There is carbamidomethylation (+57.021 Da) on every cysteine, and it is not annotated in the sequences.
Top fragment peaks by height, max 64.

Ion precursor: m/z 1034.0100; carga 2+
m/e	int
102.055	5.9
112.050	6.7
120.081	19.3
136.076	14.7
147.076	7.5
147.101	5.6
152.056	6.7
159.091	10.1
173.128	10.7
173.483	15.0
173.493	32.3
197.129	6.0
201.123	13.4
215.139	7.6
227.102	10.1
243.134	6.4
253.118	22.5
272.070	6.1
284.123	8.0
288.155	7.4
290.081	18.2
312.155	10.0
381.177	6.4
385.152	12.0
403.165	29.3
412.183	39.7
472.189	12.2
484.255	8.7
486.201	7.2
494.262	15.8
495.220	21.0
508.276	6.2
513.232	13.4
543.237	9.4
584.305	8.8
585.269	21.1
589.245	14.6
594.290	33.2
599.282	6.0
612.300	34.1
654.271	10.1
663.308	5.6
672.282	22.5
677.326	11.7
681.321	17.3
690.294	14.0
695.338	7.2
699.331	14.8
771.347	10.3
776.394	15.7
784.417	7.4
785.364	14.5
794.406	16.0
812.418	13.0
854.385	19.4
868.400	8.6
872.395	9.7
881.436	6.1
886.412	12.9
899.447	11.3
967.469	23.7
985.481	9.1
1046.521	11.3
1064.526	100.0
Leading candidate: ECIWTITVPEGQTVSLSF
Posterior probability: 0.90
Molecular formula: C93H143N21O30S | Precursor mass error: +1.2 ppm | Share of listed intensity explained: 48% | Bond coverage: 7 of 17 | Protein match: Procollagen C-endopeptidase enhancer 1 (PCOLCE, Q15113) | Observed mass: 2066.005 Da | Peptide ends: one end was not made by the enzyme | Residues the ladder does not order: E1-C2, I6-V8, E10-L16, S17-F18
Fragment assignments:
mz,ion
102.055,a1+
120.081,Imm-F
159.091,Imm-W
253.118,y2+
272.070,b2-H2O+
284.123,internal-PEG
288.155,internal-TVS
290.081,b2+
385.152,b3-H2O+
403.165,b3+
412.183,internal-PEGQ
513.232,internal-PEGQT
589.245,b4+
612.300,internal-PEGQTV
672.282,b5-H2O+
690.294,b5+
785.364,b6-H2O+
886.412,b7-H2O+
967.469,y9+
985.481,b8-H2O+
1046.521,y10-H2O+
1064.526,y10+

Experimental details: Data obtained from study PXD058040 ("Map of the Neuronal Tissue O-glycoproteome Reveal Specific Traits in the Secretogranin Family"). The sample was taken from Homo sapiens. Sample conditions: strain: SH-SY5Y; material: conditioned culture medium (secretome); genotype: wild type; medium: serum-free RPMI. The protease here was trypsin. Instrument: Orbitrap Fusion, HCD.